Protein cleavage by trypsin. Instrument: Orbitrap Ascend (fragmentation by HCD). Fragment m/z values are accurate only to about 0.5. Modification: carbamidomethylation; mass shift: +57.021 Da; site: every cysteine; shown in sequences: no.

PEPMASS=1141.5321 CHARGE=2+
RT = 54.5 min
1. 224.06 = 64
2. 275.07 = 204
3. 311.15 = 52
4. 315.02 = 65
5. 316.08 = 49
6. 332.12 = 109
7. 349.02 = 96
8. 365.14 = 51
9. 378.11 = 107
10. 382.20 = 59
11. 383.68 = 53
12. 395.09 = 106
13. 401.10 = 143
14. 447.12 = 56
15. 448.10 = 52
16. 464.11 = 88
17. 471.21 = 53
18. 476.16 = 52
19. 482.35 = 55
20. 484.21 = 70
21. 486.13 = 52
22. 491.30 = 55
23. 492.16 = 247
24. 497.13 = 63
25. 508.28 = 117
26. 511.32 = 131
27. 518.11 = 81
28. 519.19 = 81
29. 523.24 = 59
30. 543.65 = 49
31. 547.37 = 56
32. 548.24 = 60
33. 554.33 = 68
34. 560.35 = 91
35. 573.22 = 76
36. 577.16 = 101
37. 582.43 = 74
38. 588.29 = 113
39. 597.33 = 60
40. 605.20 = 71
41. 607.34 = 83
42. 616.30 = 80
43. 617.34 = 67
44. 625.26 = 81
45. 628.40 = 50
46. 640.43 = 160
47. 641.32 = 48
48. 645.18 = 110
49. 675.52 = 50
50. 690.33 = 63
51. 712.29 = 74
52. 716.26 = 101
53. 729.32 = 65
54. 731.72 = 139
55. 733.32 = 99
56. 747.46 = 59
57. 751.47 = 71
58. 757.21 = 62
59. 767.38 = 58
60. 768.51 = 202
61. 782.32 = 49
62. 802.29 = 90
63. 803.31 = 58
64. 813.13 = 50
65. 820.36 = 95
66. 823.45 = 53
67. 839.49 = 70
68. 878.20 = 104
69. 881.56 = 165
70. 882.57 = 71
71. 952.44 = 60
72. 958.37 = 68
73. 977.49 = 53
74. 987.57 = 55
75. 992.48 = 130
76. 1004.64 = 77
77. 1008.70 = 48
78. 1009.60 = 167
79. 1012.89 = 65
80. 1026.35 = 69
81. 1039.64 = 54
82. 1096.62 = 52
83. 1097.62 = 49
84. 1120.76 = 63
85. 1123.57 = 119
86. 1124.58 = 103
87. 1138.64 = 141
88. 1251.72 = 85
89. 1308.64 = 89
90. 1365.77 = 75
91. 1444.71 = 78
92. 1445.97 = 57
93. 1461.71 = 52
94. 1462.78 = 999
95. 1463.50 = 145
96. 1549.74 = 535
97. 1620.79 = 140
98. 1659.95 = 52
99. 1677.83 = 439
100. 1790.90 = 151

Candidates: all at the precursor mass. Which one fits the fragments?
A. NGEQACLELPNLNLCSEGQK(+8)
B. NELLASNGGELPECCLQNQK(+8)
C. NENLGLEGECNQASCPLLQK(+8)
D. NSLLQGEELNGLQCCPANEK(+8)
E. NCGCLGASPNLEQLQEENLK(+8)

Best fit: E
b and y ion matches: 1 for A, 2 for B, 4 for C, 1 for D and 23 for E.

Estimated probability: 99%
Fragment matches:
1462.78 → y12
1549.74 → y13
1677.83 → y15
492.16 → b4
275.07 → b2
768.51 → y6
1009.60 → y8
881.56 → y7
640.43 → y5
1790.90 → y16
1138.64 → y9
1620.79 → y14
511.32 → y4
992.48 → y8-NH3
588.29 → b5-NH3
645.18 → b6-NH3
332.12 → b3
716.26 → b7-NH3
577.16 → a5
733.32 → b7
820.36 → b8
802.29 → b8-H2O
464.11 → a4
1251.72 → y10
1444.71 → y12-H2O
1004.64 → y18²⁺
1365.77 → y11
882.57 → y7 13C
751.47 → y6-NH3
605.20 → b5
839.49 → y15²⁺
315.02 → b3-NH3
382.20 → y3
1659.95 → y15-H2O
641.32 → y5 13C